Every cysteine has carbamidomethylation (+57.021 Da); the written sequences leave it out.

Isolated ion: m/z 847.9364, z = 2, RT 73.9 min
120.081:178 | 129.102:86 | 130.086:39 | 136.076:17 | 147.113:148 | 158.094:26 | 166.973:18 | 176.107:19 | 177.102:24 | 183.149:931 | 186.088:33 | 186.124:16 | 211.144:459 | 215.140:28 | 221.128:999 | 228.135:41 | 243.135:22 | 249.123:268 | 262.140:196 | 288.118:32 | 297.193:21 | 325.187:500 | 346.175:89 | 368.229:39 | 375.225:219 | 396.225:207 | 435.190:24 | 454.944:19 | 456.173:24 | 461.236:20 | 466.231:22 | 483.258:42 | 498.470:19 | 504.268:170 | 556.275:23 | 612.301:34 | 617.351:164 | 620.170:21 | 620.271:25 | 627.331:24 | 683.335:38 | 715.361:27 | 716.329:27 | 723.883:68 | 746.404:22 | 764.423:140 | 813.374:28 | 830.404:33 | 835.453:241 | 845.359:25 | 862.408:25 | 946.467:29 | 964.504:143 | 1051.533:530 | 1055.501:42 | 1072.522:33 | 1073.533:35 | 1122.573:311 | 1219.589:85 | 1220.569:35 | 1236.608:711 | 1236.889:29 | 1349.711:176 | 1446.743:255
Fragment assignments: 147.113 = y1 | 262.140 = y2 | 375.225 = y3 | 504.268 = y4 | 617.351 = y5 | 764.423 = y6 | 835.453 = y7 | 964.504 = y8 | 1051.533 = y9 | 1122.573 = y10 | 1236.608 = y11 | 1349.711 = y12 | 1446.743 = y13 | 723.883 = y13^2+ | 249.123 = b2 | 346.175 = b3 | 129.102 = y1-18 | 130.086 = y1-17 | 746.404 = y6-18 | 1219.589 = y11-17 | 715.361 = y13-17^2+ | 556.275 = b5-17 | 221.128 = a2 | 158.094 = NA-28 internal | 183.149 = PL-28 internal | 186.088 = NA internal | 211.144 = PL internal | 215.140 = LE-28 internal | 228.135 = LN internal | 243.135 = LE internal | 288.118 = ASE internal | 325.187 = PLN internal | 396.225 = PLNA internal | 435.190 = SEAF internal | 483.258 = PLNAS internal | 612.301 = PLNASE internal | 120.081 = F immonium
Call: TFPLNASEAFLELDK (prob. 0.99)
PTMs: none
Elemental formula: C78H119N17O25
Precursor error: +1.1 ppm
Intensity explained: 92%
From protein: Ribosome-binding ATPase YchF (ychF, A0ABD7CC14)
Residues: 180-194
Protein's organism: Helicobacter pylori
Observed mass: 1693.858 Da

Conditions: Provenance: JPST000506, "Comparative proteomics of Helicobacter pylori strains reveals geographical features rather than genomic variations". Conditions of this sample: organism: Helicobacter pylori. Protease for the digest: trypsin.